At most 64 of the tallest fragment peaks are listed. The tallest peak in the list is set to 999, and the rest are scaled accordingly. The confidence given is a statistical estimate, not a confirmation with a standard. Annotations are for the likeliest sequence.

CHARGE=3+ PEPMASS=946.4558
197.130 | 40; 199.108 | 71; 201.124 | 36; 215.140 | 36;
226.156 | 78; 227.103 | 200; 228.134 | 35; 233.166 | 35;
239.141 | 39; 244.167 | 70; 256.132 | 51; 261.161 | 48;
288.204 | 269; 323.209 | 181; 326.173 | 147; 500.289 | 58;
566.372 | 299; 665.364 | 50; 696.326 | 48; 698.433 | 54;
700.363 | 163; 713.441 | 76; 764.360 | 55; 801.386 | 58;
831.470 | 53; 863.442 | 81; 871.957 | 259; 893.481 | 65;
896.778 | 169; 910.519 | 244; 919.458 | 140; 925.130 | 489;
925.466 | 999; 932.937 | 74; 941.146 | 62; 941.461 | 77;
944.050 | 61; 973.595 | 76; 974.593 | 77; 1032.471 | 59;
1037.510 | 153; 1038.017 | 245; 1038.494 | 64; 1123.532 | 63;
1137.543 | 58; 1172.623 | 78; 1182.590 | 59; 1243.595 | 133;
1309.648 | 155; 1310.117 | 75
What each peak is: 925.466 [prec-CH4SO^3+ 13C], 925.130 [prec-CH4SO^3+], 288.204 [y2], 871.957 [b14^2+], 1038.017 [b17^2+ 13C], 910.519 [b8], 700.363 [y6-CH4SO], 1037.510 [b17^2+], 863.442 [b14-NH3^2+], 1172.623 [b10], 893.481 [b8-NH3], 1137.543 [b19^2+], 764.360 [y6], 698.433 [b6]
Putative peptide: RPLFLAPDFDRWLDESDAEM[Oxidation]ELR
Probability: 0.90
Other contenders: none found
Formula: C126H189N33O40S
Bonds covered: 7 of 22
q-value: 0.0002
Protein: Very-long-chain (3R)-3-hydroxyacyl-CoA dehydratase 3 (HACD3, Q9P035)
Position in protein: 99-121
Taxon: Homo sapiens
Order not fixed by the main ion series: R1-A6, P7-D8, F9-D10, R11-D14, E15-D17, A18-E19, M20-E21, L22-R23

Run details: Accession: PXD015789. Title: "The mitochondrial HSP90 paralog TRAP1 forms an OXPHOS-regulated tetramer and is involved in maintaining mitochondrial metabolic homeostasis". Sample species: Homo sapiens. The sample: strain: HEK293T; material: mitochondrial lysate pull-down; treatment: bait: TRAP1 E115A/R402A (low ATPase). The proteins were cleaved with trypsin. These are HCD spectra acquired on Q Exactive.